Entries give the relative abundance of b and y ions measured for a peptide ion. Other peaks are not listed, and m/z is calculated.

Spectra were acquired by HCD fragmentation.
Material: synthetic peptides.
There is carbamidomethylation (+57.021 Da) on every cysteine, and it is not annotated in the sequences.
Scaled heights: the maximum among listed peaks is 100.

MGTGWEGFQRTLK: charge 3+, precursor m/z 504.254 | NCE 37
> mz 147.11 intens 29 [y1]
> mz 189.07 intens 23 [b2]
> mz 260.20 intens 8 [y2]
> mz 290.12 intens 5 [b3]
> mz 323.21 intens 2 [y5 2+]
> mz 361.24 intens 5 [y3]
> mz 396.74 intens 3 [y6 2+]
> mz 425.25 intens 14 [y7 2+]
> mz 489.77 intens 15 [y8 2+]
> mz 517.35 intens 15 [y4]
> mz 582.81 intens 10 [y9 2+]
> mz 611.32 intens 16 [y10 2+]
> mz 645.40 intens 22 [y5]
> mz 661.85 intens 6 [y11 2+]
> mz 690.36 intens 11 [y12 2+]
> mz 792.47 intens 15 [y6]
> mz 849.49 intens 100 [y7]
> mz 978.54 intens 69 [y8]
> mz 1164.62 intens 5 [y9]
> mz 1221.64 intens 8 [y10]

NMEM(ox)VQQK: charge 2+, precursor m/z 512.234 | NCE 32
> mz 147.11 intens 52 [y1]
> mz 246.09 intens 18 [b2]
> mz 275.17 intens 17 [y2]
> mz 403.23 intens 18 [y3]
> mz 502.30 intens 29 [y4]
> mz 649.33 intens 54 [y5]
> mz 778.38 intens 100 [y6]

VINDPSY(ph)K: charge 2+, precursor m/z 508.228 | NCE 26
> mz 213.16 intens 37 [b2]
> mz 327.20 intens 6 [b3]
> mz 390.14 intens 2 [y2]
> mz 402.15 intens 3 [y6 2+]
> mz 442.23 intens 6 [b4]
> mz 458.69 intens 9 [y7 2+]
> mz 477.17 intens 2 [y3]
> mz 574.23 intens 66 [y4]
> mz 689.25 intens 16 [y5]
> mz 803.30 intens 100 [y6]
> mz 916.38 intens 10 [y7]

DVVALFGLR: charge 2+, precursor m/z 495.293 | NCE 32
> mz 175.12 intens 13 [y1]
> mz 215.10 intens 60 [b2]
> mz 288.20 intens 2 [y2]
> mz 303.19 intens 1 [y5 2+]
> mz 314.17 intens 29 [b3]
> mz 345.22 intens 19 [y3]
> mz 385.21 intens 13 [b4]
> mz 492.29 intens 54 [y4]
> mz 498.29 intens 2 [b5]
> mz 605.38 intens 55 [y5]
> mz 676.41 intens 100 [y6]
> mz 775.48 intens 76 [y7]

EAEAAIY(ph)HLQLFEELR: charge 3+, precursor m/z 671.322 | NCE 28
> mz 175.12 intens 7 [y1]
> mz 201.09 intens 31 [b2]
> mz 288.20 intens 14 [y2]
> mz 330.13 intens 10 [b3]
> mz 347.18 intens 2 [y5 2+]
> mz 401.17 intens 3 [b4]
> mz 417.25 intens 7 [y3]
> mz 472.20 intens 2 [b5]
> mz 546.29 intens 17 [y4]
> mz 592.82 intens 14 [y9 2+]
> mz 693.36 intens 28 [y5]
> mz 714.34 intens 63 [y10 2+]
> mz 770.88 intens 65 [y11 2+]
> mz 806.40 intens 100 [y12 2+]
> mz 841.92 intens 52 [y13 2+]
> mz 906.44 intens 11 [y14 2+]
> mz 934.50 intens 20 [y7]
> mz 941.96 intens 3 [y15 2+]
> mz 1047.58 intens 14 [y8]
> mz 1184.64 intens 8 [y9]
> mz 1427.67 intens 3 [y10]

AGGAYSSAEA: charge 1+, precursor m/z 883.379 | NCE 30
> mz 186.09 intens 42 [b3]
> mz 219.10 intens 20 [y2]
> mz 257.12 intens 100 [b4]
> mz 290.13 intens 12 [y3]
> mz 420.19 intens 55 [b5]
> mz 464.20 intens 19 [y5]
> mz 507.22 intens 28 [b6]
> mz 594.25 intens 31 [b7]
> mz 665.29 intens 24 [b8]
> mz 794.33 intens 24 [b9]

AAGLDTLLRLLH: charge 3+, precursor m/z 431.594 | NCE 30
> mz 143.08 intens 46 [b2]
> mz 156.08 intens 100 [y1]
> mz 200.10 intens 9 [b3]
> mz 269.16 intens 10 [y2]
> mz 326.22 intens 1 [y5 2+]
> mz 382.24 intens 3 [y3]
> mz 382.76 intens 4 [y6 2+]
> mz 433.28 intens 24 [y7 2+]
> mz 490.80 intens 39 [y8 2+]
> mz 538.35 intens 18 [y4]
> mz 547.34 intens 15 [y9 2+]
> mz 575.85 intens 69 [y10 2+]
> mz 611.37 intens 21 [y11 2+]
> mz 651.43 intens 32 [y5]
> mz 764.51 intens 21 [y6]
> mz 865.56 intens 21 [y7]
> mz 980.59 intens 29 [y8]

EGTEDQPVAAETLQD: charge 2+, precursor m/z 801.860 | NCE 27
> mz 134.04 intens 4 [y1]
> mz 262.10 intens 100 [y2]
> mz 375.19 intens 17 [y3]
> mz 417.16 intens 4 [b4]
> mz 476.24 intens 17 [y4]
> mz 532.19 intens 8 [b5]
> mz 605.28 intens 12 [y5]
> mz 660.25 intens 38 [b6]
> mz 676.31 intens 17 [y6]
> mz 747.35 intens 17 [y7]
> mz 856.37 intens 38 [b8]
> mz 927.41 intens 38 [b9]
> mz 943.47 intens 33 [y9]
> mz 998.44 intens 25 [b10]
> mz 1127.49 intens 21 [b11]
> mz 1228.53 intens 17 [b12]
> mz 1341.62 intens 8 [b13]

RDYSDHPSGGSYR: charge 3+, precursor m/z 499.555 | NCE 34
> mz 175.12 intens 10 [y1]
> mz 272.14 intens 5 [b2]
> mz 338.18 intens 1 [y2]
> mz 362.17 intens 96 [y7 2+]
> mz 387.66 intens 30 [b6 2+]
> mz 425.21 intens 1 [y3]
> mz 430.70 intens 4 [y8 2+]
> mz 435.20 intens 1 [b3]
> mz 436.19 intens 2 [b7 2+]
> mz 479.70 intens 3 [b8 2+]
> mz 482.24 intens 5 [y4]
> mz 488.22 intens 1 [y9 2+]
> mz 522.23 intens 5 [b4]
> mz 536.73 intens 2 [b10 2+]
> mz 539.26 intens 41 [y5]
> mz 580.24 intens 3 [b11 2+]
> mz 613.27 intens 1 [y11 2+]
> mz 626.29 intens 67 [y6]
> mz 637.26 intens 100 [b5]
> mz 670.78 intens 1 [y12 2+]
> mz 723.34 intens 52 [y7]
> mz 774.32 intens 35 [b6]